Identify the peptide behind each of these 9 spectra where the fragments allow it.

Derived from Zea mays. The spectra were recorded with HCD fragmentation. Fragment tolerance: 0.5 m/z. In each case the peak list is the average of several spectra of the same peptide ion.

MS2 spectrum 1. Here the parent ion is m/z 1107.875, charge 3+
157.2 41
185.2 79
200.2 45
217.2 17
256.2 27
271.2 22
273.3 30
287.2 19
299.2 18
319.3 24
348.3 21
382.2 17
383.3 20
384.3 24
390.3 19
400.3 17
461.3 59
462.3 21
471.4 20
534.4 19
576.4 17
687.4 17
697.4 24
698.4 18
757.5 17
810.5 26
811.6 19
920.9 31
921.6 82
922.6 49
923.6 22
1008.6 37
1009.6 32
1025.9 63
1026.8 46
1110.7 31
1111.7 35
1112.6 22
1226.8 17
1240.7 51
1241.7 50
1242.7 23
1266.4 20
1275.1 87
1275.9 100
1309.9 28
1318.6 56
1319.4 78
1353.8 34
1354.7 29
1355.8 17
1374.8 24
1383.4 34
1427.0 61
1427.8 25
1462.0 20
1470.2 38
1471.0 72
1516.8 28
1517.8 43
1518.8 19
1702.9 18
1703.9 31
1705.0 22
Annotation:
y23^2+ 1275.1
y9 921.6
b2 185.2
y18^2+ 1025.9
y5 461.3
y24^2+ 1318.6
y12 1240.7
y9 iso1 922.6
y2-H2O 200.2
a2 157.2
y27^2+ 1470.2
y10 1008.6
y13 1353.8
y16^2+ 920.9
y13 iso1 1354.7
y14 1516.8
b3 256.2
b16^2+ 810.5
y3 319.3
b4 384.3
y5 iso1 462.3
b5 471.4
y4 390.3
y15 1702.9
b8-NH3 757.5
y6 576.4
b7 687.4
Peptide candidates:
1) LAAQSSESPSNTVPIHWYIMTSPFTDAATAK - 99%
Molecular formula: C148H225N37O48S; Intensity explained: 48%

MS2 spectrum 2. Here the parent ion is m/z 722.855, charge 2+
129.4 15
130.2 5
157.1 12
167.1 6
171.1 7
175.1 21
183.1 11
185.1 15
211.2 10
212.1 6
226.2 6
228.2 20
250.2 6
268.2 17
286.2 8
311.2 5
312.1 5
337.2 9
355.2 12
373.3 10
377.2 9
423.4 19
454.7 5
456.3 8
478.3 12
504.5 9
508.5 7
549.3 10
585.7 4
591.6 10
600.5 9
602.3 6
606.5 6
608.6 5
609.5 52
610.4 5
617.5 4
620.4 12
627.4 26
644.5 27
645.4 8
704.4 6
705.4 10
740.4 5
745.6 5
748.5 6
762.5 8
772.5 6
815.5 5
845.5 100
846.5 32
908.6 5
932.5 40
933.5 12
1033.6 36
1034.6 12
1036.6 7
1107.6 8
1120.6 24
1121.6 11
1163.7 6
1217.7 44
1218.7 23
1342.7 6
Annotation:
y8 845.5
y12^2+ 609.5
y12 1217.7
y9 932.5
y10 1033.6
y8 iso1 846.5
y11 1120.6
y12 iso1 1218.7
y1 175.1
b2 228.2
y8^2+ 423.4
y4 478.3
y6 620.4
y1-H2O 157.1
y9 iso1 933.5
y10 iso1 1034.6
y11 iso1 1121.6
y5 549.3
b2-NH3 211.2
b6 or y12-H2O^2+ 600.5
y3 377.2
y10-H2O^2+ 508.5
y7 748.5
y6-H2O 602.3
Peptide candidates:
1) INPSTSPQAATSDR - 99%
Molecular formula: C58H97N19O24; Intensity explained: 61%

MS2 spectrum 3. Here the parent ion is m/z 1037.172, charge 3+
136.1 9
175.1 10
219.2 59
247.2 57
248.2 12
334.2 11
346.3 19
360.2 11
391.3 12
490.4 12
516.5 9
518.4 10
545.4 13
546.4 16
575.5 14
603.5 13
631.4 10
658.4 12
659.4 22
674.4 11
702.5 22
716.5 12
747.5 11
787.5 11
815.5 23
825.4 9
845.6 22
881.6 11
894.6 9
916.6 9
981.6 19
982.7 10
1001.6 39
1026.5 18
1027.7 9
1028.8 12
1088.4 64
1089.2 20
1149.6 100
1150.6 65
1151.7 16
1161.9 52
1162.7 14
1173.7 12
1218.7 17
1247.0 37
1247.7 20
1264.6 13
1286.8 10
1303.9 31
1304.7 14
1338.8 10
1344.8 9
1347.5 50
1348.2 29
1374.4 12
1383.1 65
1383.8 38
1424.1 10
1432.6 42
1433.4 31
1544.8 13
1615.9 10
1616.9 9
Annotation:
y10 1149.6
y25^2+ 1383.1
y10 iso1 1150.6
y19^2+ 1088.4
a2 219.2
b2 247.2
y20^2+ 1161.9
y24^2+ 1347.5
y26^2+ 1432.6
y22^2+ 1247.0
y23^2+ 1303.9
b15^2+ 815.5
y11-NH3 1247.7
b3 346.3
y8 981.6
y10^2+ 575.5
y11 1264.6
y3 391.3
b7-NH3 658.4
y4 490.4
y6 747.5
y1 175.1
y8 iso1 982.7
y7 894.6
Peptide candidates:
1) FVVASNGLFPRPWSASEDPASFQEVSER - 99%
Molecular formula: C140H205N37O44; Intensity explained: 58%

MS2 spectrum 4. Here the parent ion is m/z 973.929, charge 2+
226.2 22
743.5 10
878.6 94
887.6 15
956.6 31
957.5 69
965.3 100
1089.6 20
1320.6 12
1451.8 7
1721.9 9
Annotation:
precursor-H2O^2+ 965.3
y8-NH3 957.5
b8-NH3 or y8-H2O 956.6
b2 226.2
y9 1089.6
b6 743.5
y14 1721.9
Peptide candidates:
1) KPESWDDDDDGTWKPR - 60%

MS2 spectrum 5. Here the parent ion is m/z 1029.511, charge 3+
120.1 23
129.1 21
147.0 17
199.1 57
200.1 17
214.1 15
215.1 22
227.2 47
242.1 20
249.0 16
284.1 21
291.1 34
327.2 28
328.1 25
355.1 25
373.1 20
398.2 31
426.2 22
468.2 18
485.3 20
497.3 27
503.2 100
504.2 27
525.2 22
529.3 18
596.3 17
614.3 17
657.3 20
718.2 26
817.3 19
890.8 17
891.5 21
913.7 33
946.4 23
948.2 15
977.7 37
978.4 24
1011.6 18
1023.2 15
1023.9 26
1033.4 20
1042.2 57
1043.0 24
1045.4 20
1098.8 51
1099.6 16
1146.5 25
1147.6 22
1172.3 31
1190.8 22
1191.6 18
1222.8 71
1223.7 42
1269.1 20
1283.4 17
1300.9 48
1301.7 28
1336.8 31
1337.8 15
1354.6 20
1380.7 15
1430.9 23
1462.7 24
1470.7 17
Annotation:
y5 503.2
y24^2+ 1222.8
y21^2+ 1042.2
a2 199.1
y22^2+ 1098.8
y26^2+ 1300.9
b2 227.2
y20^2+ 977.7
y3 291.1
y18^2+ 913.7
y27^2+ 1336.8
y23^2+ 1172.3
y5 iso1 504.2
y29^2+ 1430.9
b6-H2O 525.2
y1-H2O 129.1
y27^3+ 891.5
y5-H2O 485.3
b5-H2O 468.2
y14 or b30^2+ 1470.7
y6-H2O or a7 614.3
y1 147.0
Peptide candidates:
1) ILTSAGVTM(ox)IEGAGSLVDAHTVEVSQ(deam)PDGSK - 99%
Molecular formula: C130H216N34O50S; Intensity explained: 47%

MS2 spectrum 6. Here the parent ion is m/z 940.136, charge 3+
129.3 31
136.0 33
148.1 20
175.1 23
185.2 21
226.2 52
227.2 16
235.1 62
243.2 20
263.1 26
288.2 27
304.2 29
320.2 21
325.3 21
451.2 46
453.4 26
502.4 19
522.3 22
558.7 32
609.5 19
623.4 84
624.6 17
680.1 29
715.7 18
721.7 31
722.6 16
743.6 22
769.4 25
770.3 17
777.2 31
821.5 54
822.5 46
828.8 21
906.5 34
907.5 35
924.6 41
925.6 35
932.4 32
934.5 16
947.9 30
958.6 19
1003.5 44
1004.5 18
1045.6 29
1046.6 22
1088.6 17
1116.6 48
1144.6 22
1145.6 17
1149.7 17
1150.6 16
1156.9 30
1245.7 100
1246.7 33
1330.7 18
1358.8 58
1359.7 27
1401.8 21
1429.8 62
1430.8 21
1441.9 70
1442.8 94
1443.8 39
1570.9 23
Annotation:
y12 1441.9
b2 235.1
y6 821.5
b10-H2O 1003.5
b9 924.6
b9-H2O 906.5
immonium Y 136.0
b22^3+ or y13-H2O^2+ 777.2
y12^2+ 721.7
y16^2+ 947.9
y8 1045.6
y2 304.2
b3-H2O 288.2
y13 1570.9
y1 175.1
y8 iso1 1046.6
b8-H2O 743.6
y9 1144.6
y7 958.6
b10-H2O iso1 1004.5
y9 iso1 1145.6
b11 1149.7
precursor-H2O^3+ 934.5
Peptide candidates:
1) HPAVTPASYPQVQ(deam)PSIVSHPSFWER - 80%
2) HPAVTPASYPQ(deam)VQPSIVSHPSFWER - 15%
The fragments leave the site open.

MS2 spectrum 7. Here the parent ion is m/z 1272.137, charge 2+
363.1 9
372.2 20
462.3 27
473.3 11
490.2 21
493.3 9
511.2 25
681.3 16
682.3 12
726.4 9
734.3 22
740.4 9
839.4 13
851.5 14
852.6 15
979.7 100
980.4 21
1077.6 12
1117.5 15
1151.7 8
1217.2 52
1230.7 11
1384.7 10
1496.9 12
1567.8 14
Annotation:
y17^2+ 979.7
y6 734.3
y4 490.2
y3-NH3 372.2
y13 1567.8
b8 839.4
y12 1496.9
y4-NH3 473.3
b7 740.4
Peptide candidates:
1) IEIDDPGVHAIEFLIFDETQNK - 90%
Molecular formula: C115H175N27O38; Intensity explained: 46%

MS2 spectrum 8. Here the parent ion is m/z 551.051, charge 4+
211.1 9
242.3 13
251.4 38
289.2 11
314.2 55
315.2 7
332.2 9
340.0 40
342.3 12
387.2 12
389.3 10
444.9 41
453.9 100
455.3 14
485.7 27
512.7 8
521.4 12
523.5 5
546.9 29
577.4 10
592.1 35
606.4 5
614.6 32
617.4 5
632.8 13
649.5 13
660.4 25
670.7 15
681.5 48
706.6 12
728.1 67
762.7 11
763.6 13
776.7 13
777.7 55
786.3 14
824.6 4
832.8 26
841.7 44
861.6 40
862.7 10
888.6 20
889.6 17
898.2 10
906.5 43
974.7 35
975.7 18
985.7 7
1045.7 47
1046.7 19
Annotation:
b9^2+ 453.9
b14^2+ 728.1
b15^2+ 777.7
y9 1045.7
y15^2+ or b16^2+ 841.7
b9 906.5
y7 861.6
b7^2+ 340.0
y8 974.7
y10^2+ 592.1
b12^2+ 614.6
precursor-H2O^4+ 546.9
b7-H2O 660.4
y9 iso1 1046.7
y8 iso1 975.7
b13^2+ 670.7
y2-H2O 242.3
b6^2+ 289.2
y13^2+ 762.7
b17^2+ 898.2
b6 577.4
y3-H2O 389.3
y7 iso1 862.7
a2 211.1
y9^2+ 523.5
Peptide candidates:
1) HTHSGGTLDLHALNVQIFIK - 99%
Molecular formula: C99H157N29O28; Intensity explained: 62%

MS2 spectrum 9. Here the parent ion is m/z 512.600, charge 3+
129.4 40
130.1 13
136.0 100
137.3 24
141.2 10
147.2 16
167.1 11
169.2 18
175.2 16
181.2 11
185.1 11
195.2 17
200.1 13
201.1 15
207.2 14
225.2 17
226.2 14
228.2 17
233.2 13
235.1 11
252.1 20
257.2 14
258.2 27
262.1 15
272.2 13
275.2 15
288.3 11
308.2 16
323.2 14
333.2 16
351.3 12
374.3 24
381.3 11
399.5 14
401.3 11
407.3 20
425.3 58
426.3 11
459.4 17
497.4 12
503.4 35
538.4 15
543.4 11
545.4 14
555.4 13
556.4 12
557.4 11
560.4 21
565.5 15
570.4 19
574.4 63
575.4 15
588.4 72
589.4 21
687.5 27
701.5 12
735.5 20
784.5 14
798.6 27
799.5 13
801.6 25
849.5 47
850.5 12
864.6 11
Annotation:
immonium Y 136.0
b5 588.4
y5 574.4
b4 or b7^2+ 425.3
b7 849.5
y4 503.4
y2-NH3 258.2
y6 687.5
y7 801.6
y3 374.3
b5 iso1 589.4
a5 560.4
b6 735.5
b4-H2O 407.3
b5-H2O 570.4
b2 225.2
y1 147.2
b3-H2O 308.2
y5 iso1 575.4
y2 275.2
y2-H2O 257.2
b2-H2O 207.2
b7 iso1 850.5
y7^2+ 401.3
Peptide candidates:
1) HSTVYFNLAEVQK - 99%
Molecular formula: C70H106N18O21; Intensity explained: 54%